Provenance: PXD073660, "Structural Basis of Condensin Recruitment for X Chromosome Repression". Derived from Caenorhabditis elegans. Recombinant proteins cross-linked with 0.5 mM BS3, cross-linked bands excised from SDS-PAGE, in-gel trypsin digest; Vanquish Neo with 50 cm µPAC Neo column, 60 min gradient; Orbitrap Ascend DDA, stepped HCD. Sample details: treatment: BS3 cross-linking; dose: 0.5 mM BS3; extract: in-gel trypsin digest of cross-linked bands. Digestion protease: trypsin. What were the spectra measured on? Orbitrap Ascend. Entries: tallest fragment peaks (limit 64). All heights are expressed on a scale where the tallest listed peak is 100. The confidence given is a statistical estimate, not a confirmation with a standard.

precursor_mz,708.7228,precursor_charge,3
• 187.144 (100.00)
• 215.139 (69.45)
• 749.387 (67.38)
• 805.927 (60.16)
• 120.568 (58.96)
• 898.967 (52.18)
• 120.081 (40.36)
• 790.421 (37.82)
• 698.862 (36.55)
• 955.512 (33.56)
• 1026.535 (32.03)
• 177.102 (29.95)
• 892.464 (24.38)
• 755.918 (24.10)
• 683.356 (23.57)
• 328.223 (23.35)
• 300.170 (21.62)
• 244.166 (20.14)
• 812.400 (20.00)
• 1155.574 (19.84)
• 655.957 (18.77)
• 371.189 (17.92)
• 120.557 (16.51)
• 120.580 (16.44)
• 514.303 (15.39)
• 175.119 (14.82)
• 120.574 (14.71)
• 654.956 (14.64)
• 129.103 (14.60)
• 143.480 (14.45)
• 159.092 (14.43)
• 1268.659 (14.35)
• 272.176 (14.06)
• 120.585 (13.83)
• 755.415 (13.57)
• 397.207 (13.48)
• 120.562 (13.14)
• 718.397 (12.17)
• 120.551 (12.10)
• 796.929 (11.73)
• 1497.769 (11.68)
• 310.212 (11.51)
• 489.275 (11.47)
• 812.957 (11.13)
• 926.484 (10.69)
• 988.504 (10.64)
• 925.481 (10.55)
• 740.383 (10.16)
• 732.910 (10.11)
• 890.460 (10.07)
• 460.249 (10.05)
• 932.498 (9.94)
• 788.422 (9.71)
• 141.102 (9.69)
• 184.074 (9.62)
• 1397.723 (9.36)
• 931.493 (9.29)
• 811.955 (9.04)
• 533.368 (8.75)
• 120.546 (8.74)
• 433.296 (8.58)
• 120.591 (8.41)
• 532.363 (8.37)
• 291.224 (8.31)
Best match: TLLWLTGALETLEGHSNLR (confidence 99%)
Modifications: none
Precursor error: +4.3 ppm
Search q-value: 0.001
Protein match: Condensin complex subunit capg-1 (capg-1, G5EFJ4)
Location: 414-432
Stretches of unproven order: T1-L2, G7-A8, G14-H15, S16-L18
Peak assignments: 159.092: Imm-W, 175.119: y1, 187.144: a2, 215.139: b2, 272.176: int(LW-CO), 300.170: int(LW), 310.212: b3-H2O, 328.223: b3, 371.189: int(GALE), 489.275: y4, 514.303: b4, 683.356: y6, 698.862: y13^2, 740.383: y14-H2O^2, 749.387: y14^2, 796.929: y15-H2O^2, 805.927: y15^2, 812.400: y7, 890.460: y16-NH3^2, 898.967: y16^2, 925.481: y8, 926.484: y8+i, 955.512: y17^2, 1026.535: y9, 1155.574: y10, 1268.659: y11, 1497.769: y14